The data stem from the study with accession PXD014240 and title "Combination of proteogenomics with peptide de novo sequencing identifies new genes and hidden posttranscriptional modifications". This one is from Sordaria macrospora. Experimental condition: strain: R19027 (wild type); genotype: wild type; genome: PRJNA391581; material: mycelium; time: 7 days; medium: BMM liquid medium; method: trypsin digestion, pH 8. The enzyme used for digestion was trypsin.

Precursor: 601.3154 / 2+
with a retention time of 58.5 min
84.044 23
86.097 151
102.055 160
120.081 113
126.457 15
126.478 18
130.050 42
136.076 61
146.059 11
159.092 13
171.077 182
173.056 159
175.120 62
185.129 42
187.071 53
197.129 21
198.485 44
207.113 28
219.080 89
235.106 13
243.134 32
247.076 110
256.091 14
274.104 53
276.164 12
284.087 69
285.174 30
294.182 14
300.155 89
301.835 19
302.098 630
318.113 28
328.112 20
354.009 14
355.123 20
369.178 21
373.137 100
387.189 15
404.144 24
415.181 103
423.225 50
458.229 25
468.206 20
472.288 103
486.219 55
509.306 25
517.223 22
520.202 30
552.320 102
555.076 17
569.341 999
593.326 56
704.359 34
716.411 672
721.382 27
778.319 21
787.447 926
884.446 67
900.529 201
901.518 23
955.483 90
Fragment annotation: imm(E-H2O) (84.044) | imm(L/I) (86.097) | imm(E) (102.055) | imm(F) (120.081) | b2 (173.056) | y1 (175.120) | IA internal (185.129) | GE internal (187.071) | PV internal (197.129) | EI internal (243.134) | a3 (274.104) | y2 (276.164) | b3-H2O (284.087) | y5++ (285.174) | PPV internal (294.182) | GEI internal (300.155) | b3 (302.098) | a4 (387.189) | b4 (415.181) | b5-H2O (468.206) | y4 (472.288) | b5 (486.219) | y5-NH3 (552.320) | y5 (569.341) | y6 (716.411) | y7 (787.447) | y8 (900.529)
Leading candidate: DGEIAFPPVTR, 0.99
PTMs: none
Precursor error: +2.0 ppm
Matched intensity: 78%
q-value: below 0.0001
From protein: Cell division cycle protein 123 (SMACR_05332, A0A8S9A0F2)
Precursor neutral mass: 1200.616 Da
Order taken from the database: D1-G2, P8-V9